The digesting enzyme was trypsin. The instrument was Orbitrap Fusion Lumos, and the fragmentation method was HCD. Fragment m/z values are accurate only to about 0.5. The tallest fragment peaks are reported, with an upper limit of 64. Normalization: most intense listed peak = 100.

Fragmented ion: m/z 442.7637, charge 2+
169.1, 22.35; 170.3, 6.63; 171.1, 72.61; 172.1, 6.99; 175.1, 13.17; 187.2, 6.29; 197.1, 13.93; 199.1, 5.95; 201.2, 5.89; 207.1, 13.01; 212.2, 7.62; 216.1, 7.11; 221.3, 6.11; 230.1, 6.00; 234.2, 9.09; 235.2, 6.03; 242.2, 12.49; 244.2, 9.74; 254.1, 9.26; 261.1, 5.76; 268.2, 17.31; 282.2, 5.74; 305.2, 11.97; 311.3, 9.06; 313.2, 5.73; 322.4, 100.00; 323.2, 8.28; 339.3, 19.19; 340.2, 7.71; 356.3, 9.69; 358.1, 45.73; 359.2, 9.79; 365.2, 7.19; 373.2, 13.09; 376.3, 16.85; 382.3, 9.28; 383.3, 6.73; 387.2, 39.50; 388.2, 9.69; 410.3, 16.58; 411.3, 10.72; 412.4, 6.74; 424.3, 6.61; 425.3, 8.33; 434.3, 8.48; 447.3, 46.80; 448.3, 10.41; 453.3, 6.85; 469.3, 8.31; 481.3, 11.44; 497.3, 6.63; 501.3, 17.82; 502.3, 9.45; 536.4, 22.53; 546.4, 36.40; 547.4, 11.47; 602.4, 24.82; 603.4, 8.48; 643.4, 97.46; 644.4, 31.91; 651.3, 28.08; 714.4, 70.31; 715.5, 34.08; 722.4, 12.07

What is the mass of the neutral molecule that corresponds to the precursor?
Neutral mass: 883.513 Da; formula: (m/z − 1.00728) × 2.

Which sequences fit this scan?
AVAPVAAASK, probability 99%

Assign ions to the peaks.
234.2 y(2)
305.2 y(3)
376.3 y(4)
447.3 y(5)
546.4 y(6)
643.4 y(7)
322.4 y(7)^2
714.4 y(8)
171.1 b(2)
242.2 b(3)
339.3 b(4)
216.1 y(2)-H2O
311.3 a(4)
448.3 y(5) isotope
547.4 y(6) isotope
644.4 y(7) isotope
715.5 y(8) isotope

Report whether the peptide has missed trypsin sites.
None were missed.

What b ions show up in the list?
b2, b3 and b4.